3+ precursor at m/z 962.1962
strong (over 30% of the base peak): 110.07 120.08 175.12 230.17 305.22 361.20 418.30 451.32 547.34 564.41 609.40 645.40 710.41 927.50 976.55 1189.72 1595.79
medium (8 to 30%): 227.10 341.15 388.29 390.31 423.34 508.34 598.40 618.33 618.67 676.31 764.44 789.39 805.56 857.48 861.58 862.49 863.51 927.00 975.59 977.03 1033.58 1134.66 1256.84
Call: [TMTpro]-LEYFK[TMTpro]PFSFNTLLGEEWR
Probability correct: 99%
PTMs: a TMTpro tag on the N-terminus and a TMTpro tag on K5
Precursor error: +7.3 ppm
Backbone bonds with an ion: 9 of 17
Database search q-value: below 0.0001
Measured neutral mass: 2883.567 Da
Matched peaks:
| m/z | ion |
|---|---|
| 175.12 | y1 |
| 361.20 | y2 |
| 676.31 | y5 |
| 789.39 | y6 |
| 1595.79 | y13 |
| 418.30 | b1 |
| 547.34 | b2 |
| 710.41 | b3 |
| 857.48 | b4 |
| 645.40 | b5^2 |
| 390.31 | a1 |
| 120.08 | immonium F |
| 305.22 | whole tag |

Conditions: The sample was prepared from Mus musculus. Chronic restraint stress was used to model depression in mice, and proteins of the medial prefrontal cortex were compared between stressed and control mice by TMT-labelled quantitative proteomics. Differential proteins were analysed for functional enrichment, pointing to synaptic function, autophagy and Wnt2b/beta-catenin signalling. Experimental condition: material: medial prefrontal cortex. enzyme=trypsin. Recorded on Orbitrap Fusion Lumos.